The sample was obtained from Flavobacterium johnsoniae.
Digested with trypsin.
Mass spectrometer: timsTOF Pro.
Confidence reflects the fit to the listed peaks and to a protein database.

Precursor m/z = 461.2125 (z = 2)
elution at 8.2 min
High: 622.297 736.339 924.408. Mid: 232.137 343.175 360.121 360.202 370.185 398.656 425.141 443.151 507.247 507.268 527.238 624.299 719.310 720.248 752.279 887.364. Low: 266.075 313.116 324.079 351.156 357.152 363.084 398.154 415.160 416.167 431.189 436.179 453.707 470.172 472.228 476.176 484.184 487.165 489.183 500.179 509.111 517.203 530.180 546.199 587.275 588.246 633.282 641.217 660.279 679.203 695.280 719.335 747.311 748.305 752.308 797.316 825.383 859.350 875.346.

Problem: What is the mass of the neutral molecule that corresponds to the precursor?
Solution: M = (m/z − 1.00728) × 2 = 920.410 Da.

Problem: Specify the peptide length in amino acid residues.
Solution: The peptide has 8 residues.

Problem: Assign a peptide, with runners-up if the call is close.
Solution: GQNDFQGR - 0.99

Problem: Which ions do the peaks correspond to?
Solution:
* 232.137 = y2
* 360.202 = y3
* 507.268 = y4
* 622.297 = y5
* 736.339 = y6
* 415.160 = b4
* 747.311 = b7
* 343.175 = y3-NH3
* 719.310 = y6-NH3

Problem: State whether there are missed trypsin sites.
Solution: Zero missed sites.

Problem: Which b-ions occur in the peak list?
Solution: b4 and b7.

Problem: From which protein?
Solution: TonB-dependent receptor (BKM63_07250, A0A1J7BVF0), residues 247 to 254; the same sequence is also encoded elsewhere (other genes: 1).

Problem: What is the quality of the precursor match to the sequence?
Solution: The theoretical m/z is 461.2123, which gives an error of +0.4 ppm.